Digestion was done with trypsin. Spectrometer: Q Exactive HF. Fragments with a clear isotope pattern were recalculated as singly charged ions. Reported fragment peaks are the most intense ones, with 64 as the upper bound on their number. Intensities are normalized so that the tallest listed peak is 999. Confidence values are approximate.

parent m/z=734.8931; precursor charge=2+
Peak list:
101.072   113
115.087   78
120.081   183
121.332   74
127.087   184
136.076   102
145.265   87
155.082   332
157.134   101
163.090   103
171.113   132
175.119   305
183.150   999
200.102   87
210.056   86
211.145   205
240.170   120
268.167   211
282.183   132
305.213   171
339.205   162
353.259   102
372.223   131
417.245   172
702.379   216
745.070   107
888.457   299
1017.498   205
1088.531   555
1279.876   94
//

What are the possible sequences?
  LGPIAEWGLDLER | 99%

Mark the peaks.
y_1 at 175.12, y_3 at 417.25, y_6 at 702.38, y_7 at 888.46, y_8 at 1017.50, y_9 at 1088.53, b_2 at 171.11, b_3 at 268.17, a_3 at 240.17, int PIA at 282.18, int GPIA at 339.21